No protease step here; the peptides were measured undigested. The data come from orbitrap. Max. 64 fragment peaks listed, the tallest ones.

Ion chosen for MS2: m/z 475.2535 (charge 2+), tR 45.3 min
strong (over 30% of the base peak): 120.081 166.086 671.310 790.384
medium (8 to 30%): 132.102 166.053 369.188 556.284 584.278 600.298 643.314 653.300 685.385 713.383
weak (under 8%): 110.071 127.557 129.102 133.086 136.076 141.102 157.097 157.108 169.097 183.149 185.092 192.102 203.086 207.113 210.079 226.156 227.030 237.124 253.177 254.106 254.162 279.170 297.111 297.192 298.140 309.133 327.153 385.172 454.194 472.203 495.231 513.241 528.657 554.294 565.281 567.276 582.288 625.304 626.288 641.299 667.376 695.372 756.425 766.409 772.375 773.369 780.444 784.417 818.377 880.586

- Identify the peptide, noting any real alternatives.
  #1 KPAESSLAF: very strong

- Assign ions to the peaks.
  120.081: imm F; 166.086: y1+; 226.156: b2+; 237.124: y2+; 297.192: b3+; 298.140: int PAE; 385.172: int PAES; 472.203: int PAESS; 582.288: b6-H2O+; 600.298: b6+; 685.385: a7+; 695.372: b7-H2O+; 713.383: b7+; 756.425: a8+; 766.409: b8-H2O+; 784.417: b8+

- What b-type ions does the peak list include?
  b2, b3, b6, b7 and b8.

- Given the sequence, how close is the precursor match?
  Calculated m/z 475.2531 implies an error of +0.8 ppm.

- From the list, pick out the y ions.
  y1 and y2.

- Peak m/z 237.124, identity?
  You are looking at y2+ at m/z 237.124, which corresponds to the last 2 residues (AF), charge 1+.